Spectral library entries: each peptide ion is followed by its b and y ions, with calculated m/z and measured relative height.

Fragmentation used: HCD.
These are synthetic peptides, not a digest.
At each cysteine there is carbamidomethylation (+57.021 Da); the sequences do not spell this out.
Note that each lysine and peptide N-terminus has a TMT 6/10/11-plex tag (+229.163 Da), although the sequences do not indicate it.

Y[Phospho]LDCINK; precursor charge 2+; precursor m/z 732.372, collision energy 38
#1 376.28 64% y1
#2 473.20 67% b1
#3 490.32 63% y2
#4 586.28 18% b2
#5 603.40 20% y3
#6 701.31 100% b3
#7 763.43 73% y4
#8 861.34 24% b4
#9 878.46 23% y5
#10 974.43 16% b5
#11 991.54 23% y6
#12 1088.47 18% b6

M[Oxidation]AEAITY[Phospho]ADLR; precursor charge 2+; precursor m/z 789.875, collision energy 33
#1 175.12 28% y1
#2 288.20 100% y2
#3 377.21 4% b1
#4 403.23 1% y3
#5 448.24 2% b2
#6 577.29 3% b3
#7 648.32 5% b4
#8 761.41 5% b5
#9 818.34 4% y6
#10 862.45 2% b6
#11 931.43 3% y7
#12 1002.47 4% y8
#13 1131.51 2% y9
#14 1176.52 1% b8
#15 1202.55 5% y10
#16 1291.55 11% b9

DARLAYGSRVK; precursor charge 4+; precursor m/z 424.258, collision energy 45
#1 211.15 4% y3+++
#2 286.67 31% b3++
#3 316.23 2% y3++
#4 343.21 7% b4++
#5 345.20 100% b1
#6 359.74 1% y4++
#7 376.28 79% y1
#8 378.73 14% b5++
#9 388.25 27% y5++
#10 407.23 5% b9+++
#11 416.23 22% b2
#12 450.61 26% y10+++
#13 460.26 6% b6++
#14 469.78 22% y6++
#15 475.34 37% y2
#16 488.77 13% b7++
#17 505.30 31% y7++
#18 532.29 9% b8++
#19 561.85 20% y8++
#20 976.54 1% b7

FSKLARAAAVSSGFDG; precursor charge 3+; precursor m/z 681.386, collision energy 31
#1 191.07 28% y2
#2 338.13 9% y3
#3 395.16 5% y4
#4 411.27 2% b3++
#5 482.19 2% y5
#6 581.38 2% b6++
#7 652.42 5% b8++
#8 687.93 16% b9++
#9 737.47 21% b10++
#10 780.98 21% b11++
#11 824.50 19% b12++
#12 833.46 2% y15++
#13 853.01 100% b13++
#14 926.55 26% b14++

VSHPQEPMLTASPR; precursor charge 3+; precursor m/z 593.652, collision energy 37
#1 175.12 13% y1
#2 272.17 5% y2
#3 277.17 8% b3++
#4 325.69 3% b4++
#5 329.24 15% b1
#6 359.20 5% y3
#7 389.72 33% b5++
#8 416.27 42% b2
#9 430.24 9% y4
#10 436.74 5% y8++
#11 454.25 20% b6++
#12 502.77 9% b7++
#13 531.29 22% y5
#14 553.33 86% b3
#15 568.29 4% b8++
#16 613.81 3% y11++
#17 624.83 1% b9++
#18 644.37 22% y6
#19 650.38 1% b4
#20 775.41 15% y7
#21 778.44 4% b5
#22 872.47 100% y8
#23 907.48 5% b6
#24 1001.51 27% y9
#25 1129.57 8% y10
#26 1226.62 4% y11

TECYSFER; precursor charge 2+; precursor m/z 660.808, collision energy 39
#1 175.12 100% y1
#2 304.16 7% y2
#3 331.22 17% b1
#4 451.23 5% y3
#5 460.26 26% b2
#6 538.26 8% y4
#7 620.29 39% b3
#8 701.33 8% y5
#9 783.35 23% b4
#10 861.36 19% y6
#11 870.39 35% b5
#12 990.40 12% y7
#13 1017.45 10% b6
#14 1146.50 14% b7

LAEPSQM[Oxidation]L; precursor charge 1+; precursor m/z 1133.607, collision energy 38
#1 132.10 1% y1
#2 279.14 6% y2
#3 343.25 57% b1
#4 407.20 1% y3
#5 414.29 67% b2
#6 543.33 100% b3
#7 591.28 5% y5
#8 640.39 7% b4
#9 727.42 10% b5
#10 855.48 11% b6

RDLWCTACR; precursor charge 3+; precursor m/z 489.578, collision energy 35
#1 175.12 92% y1
#2 193.64 10% b1++
#3 251.15 95% b2++
#4 307.69 11% b3++
#5 335.15 11% y2
#6 386.27 8% b1
#7 400.73 16% b4++
#8 406.19 32% y3
#9 480.75 26% b5++
#10 501.30 7% b2
#11 507.23 74% y4
#12 531.27 32% b6++
#13 566.79 37% b7++
#14 614.38 7% b3
#15 646.81 14% b8++
#16 667.27 100% y5
#17 853.34 20% y6
#18 966.43 21% y7
#19 1081.46 8% y8